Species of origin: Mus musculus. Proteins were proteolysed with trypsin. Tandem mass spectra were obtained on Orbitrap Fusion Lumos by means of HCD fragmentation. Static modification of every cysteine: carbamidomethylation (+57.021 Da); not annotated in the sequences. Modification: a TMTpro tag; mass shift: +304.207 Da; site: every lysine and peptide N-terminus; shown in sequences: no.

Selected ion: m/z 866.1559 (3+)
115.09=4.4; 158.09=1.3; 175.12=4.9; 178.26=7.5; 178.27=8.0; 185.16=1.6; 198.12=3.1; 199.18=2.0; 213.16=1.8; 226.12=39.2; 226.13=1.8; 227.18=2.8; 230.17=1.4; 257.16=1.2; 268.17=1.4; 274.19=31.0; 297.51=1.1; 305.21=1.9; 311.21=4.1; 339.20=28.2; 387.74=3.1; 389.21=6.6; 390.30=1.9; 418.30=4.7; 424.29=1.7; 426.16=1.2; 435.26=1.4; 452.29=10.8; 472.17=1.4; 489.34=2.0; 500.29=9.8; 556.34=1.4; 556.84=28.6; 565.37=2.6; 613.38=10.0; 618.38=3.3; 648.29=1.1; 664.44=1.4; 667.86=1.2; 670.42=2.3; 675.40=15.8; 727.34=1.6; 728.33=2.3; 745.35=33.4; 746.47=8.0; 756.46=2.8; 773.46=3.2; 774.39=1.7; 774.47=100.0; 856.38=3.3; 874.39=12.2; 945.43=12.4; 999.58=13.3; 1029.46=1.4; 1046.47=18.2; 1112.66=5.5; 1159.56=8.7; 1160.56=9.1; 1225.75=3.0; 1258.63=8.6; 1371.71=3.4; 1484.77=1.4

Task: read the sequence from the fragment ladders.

The precursor at m/z 866.1559 with charge 3+ has a neutral mass of 2595.446 Da.

y fragments, read from the C-terminus, starting with one water and one proton (19.018):
y1 175.12: +156.10 = R
y2 274.19: +99.07 = V
y3 389.21: +115.02 = D
y(n) 648.29: +259.08 = a gap that fits C(+57.02) + V, or M + Q (order open)
y(n) 745.35: +97.06 = P
y(n) 874.39: +129.04 = E
y(n) 945.43: +71.04 = A
y(n) 1046.47: +101.04 = T
y(n) 1159.56: +113.09 = L/I
y(n) 1258.63: +99.07 = V
y(n) 1371.71: +113.08 = L/I
From the last y ion to the whole peptide (MH+): 1224.74 = an unassigned stretch

b ions: N-terminus first, starting mass one proton (1.007):
b1 418.30: +417.29 = L/I with the terminal +304.21
b2 489.34: +71.04 = A
b3 618.38: +129.04 = E
b4 675.40: +57.02 = G
b5 774.47: +99.07 = V
b7 999.58: +225.11 = a gap that fits P + Q (order open)
b8 1112.66: +113.08 = L/I
b9 1225.75: +113.09 = L/I

Putting the steps together: LAEGV[gap 225.11]LLLVLTAEP[gap 259.08]DVR. This is not a full sequence. Leu and Ile weigh the same, so both are written L.

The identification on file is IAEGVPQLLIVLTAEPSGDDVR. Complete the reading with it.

- PQ: calculated 225.111, observed 225.11
- SGD: calculated 259.080, observed 259.08
The peptide's calculated mass is 2595.444 Da.

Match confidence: 99%
Annotation: y1-NH3+ 158.09; y1+ 175.12; internal IV-CO 185.16; internal PQ-CO 198.12; internal LL-CO 199.18; internal IV 213.16; internal PQ 226.12; internal LL 227.18; y2-NH3+ 257.16; y2+ 274.19; tag ion 305.21; internal PQL 339.20; y3+ 389.21; a1+ 390.30; b1+ 418.30; internal PQLL 452.29; internal PSGDD 472.17; b2+ 489.34; internal PQLLI 565.37; b3+ 618.38; y6+ 648.29; internal PQLLIV 664.44; b4+ 675.40; y7-H2O+ 727.34; y7-NH3+ 728.33; y7+ 745.35; a5+ 746.47; b5-H2O+ 756.46; b5+ 774.47; y8-H2O+ 856.38; y8+ 874.39; y9+ 945.43; b7+ 999.58; y10-NH3+ 1029.46; y10+ 1046.47; b8+ 1112.66; y11+ 1159.56; y11+ 13C 1160.56; b9+ 1225.75; y12+ 1258.63; y13+ 1371.71